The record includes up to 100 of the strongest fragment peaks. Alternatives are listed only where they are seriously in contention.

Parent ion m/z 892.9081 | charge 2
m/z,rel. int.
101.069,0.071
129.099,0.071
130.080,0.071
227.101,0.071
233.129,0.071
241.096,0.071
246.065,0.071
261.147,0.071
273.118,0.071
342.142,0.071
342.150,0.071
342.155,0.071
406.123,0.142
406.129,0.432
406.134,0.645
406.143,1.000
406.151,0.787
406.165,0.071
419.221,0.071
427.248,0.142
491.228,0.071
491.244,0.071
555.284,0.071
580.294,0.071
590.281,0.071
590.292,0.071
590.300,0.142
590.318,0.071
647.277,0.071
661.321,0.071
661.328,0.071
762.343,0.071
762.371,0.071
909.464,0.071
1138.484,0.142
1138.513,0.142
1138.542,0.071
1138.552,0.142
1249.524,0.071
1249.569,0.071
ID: [Gln->pyro-Glu]-QFM[Oxidation]IQGGDFTAGNGTGGK
Match probability: 0.90
PTMs: cyclisation to pyroglutamate on the N-terminus and oxidation on M3
Theoretical neutral mass: 1783.7835 Da
Explained intensity: 30%
Backbone bonds with an ion: 6 of 17
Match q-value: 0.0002
Organism: Chlamydomonas reinhardtii
Stretches of unproven order: Q1-M3, I4-Q5, G6-F9, G12-N13, G14-K18
Fragment annotation: 419.221 is y5, 590.292 is y7, 661.328 is y8, 762.371 is y9, 1138.513 is y13, 406.143 is b3, 647.277 is b5, 1249.524 is y14-NH3, 241.096 is b2-H2O, 342.142 is b3-CH4SO, 273.118 is int(NGT)

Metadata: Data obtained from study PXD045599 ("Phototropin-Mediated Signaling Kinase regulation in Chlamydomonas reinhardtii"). Derived from Chlamydomonas reinhardtii. Protease for the digest: trypsin. The mass spectrometer was TripleTOF 5600.